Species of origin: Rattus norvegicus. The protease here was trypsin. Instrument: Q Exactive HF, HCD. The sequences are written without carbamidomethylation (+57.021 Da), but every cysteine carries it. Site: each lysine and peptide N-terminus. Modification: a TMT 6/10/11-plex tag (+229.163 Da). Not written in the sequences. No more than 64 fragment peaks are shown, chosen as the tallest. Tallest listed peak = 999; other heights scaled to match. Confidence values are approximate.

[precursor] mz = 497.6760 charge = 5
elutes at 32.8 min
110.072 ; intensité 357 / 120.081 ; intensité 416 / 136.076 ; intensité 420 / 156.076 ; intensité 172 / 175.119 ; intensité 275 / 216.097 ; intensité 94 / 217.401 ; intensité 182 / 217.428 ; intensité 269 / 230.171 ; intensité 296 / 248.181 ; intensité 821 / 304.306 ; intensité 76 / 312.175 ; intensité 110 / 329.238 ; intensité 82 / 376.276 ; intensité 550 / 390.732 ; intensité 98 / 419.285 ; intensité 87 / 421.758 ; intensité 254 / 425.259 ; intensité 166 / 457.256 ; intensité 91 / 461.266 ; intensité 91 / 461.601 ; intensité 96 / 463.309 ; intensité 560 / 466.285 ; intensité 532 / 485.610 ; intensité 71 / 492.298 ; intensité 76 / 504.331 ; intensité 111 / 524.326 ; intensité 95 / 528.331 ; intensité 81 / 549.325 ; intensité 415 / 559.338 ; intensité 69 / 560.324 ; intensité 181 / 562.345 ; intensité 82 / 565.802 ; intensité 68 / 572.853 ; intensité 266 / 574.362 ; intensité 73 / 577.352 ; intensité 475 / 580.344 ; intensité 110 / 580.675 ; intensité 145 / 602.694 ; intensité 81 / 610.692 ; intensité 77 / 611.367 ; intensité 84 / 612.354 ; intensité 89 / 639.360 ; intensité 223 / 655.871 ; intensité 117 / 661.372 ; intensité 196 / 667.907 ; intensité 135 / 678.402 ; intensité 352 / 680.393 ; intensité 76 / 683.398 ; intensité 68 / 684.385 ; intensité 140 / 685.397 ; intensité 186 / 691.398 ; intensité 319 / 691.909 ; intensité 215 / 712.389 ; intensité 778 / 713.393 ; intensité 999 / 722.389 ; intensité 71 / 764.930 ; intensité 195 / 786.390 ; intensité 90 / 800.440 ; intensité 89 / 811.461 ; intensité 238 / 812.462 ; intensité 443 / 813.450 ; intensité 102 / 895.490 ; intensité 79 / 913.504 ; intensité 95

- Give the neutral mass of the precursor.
  Using (m/z − 1.00728) × 5, the mass is 2483.344 Da.

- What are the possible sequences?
  KIHSQEEAFAVM(ox)DVLHR - 0.99

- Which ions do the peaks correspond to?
  175.119 -> y1 | 312.175 -> y2 | 425.259 -> y3 | 524.326 -> y4 | 639.360 -> y5 | 786.390 -> y6 | 419.285 -> b3^2 | 655.871 -> b7^2 | 691.398 -> b8^2 | 461.266 -> b8^3 | 764.930 -> b9^2 | 800.440 -> b10^2 | 722.389 -> y6-CH4SO | 110.072 -> imm H | 120.081 -> imm F | 230.171 -> whole tag | 461.601 -> b8^3 M+1

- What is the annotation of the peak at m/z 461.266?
  The annotation at m/z 461.266 is b8^3, which stands for the first 8 residues (KIHSQEEA), charge 3+.